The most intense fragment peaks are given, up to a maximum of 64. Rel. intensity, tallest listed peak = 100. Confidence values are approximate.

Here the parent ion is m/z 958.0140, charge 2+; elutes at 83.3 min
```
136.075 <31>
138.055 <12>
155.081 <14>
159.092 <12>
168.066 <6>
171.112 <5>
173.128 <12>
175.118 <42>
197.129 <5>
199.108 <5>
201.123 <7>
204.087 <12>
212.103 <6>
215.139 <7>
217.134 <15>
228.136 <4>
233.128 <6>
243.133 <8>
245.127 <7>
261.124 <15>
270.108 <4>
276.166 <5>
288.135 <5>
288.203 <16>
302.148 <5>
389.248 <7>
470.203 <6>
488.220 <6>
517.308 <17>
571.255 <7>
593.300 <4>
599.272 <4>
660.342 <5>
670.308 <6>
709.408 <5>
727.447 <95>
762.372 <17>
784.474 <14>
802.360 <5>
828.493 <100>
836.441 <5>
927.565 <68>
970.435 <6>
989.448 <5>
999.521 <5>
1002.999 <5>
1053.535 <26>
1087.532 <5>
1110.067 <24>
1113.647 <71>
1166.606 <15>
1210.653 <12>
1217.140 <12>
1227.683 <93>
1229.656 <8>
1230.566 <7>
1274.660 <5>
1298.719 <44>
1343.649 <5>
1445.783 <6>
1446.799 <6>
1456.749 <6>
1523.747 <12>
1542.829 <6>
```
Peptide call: VTDGPFANWVTPIGALTR, probability 90%
Calculated monoisotopic mass: 1913.9999 Da; Share of listed intensity explained: 68%; Bond coverage: 13 of 17; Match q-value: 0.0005; Source protein: Tyrosinase copper-binding domain-containing protein (DPMN_065102, A0A9D4HLM5); Neutral mass: 1914.013 Da
Peaks accounted for:
m/z 175.118: y1
m/z 276.166: y2
m/z 389.248: y3
m/z 517.308: y5
m/z 727.447: y7
m/z 828.493: y8
m/z 927.565: y9
m/z 1113.647: y10
m/z 1227.683: y11
m/z 1298.719: y12
m/z 1445.783: y13
m/z 1542.829: y14
m/z 201.123: b2
m/z 802.360: b8
m/z 1087.532: b10
m/z 1210.653: y11-NH3
m/z 599.272: b6-H2O
m/z 670.308: b7-H2O
m/z 970.435: b9-H2O
m/z 173.128: a2
m/z 155.081: int. GP
m/z 171.112: int. IG
m/z 197.129: int. LT-H2O
m/z 199.108: int. TP
m/z 215.139: int. LT
m/z 217.134: int. PF-CO
m/z 245.127: int. PF
m/z 270.108: int. DGP
m/z 302.148: int. GPF
m/z 159.092: imm W

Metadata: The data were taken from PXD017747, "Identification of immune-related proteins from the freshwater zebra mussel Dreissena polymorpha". In terms of species, the sample is from Dreissena polymorpha. Digestion of the proteins employed trypsin. Source instrument: Q Exactive HF.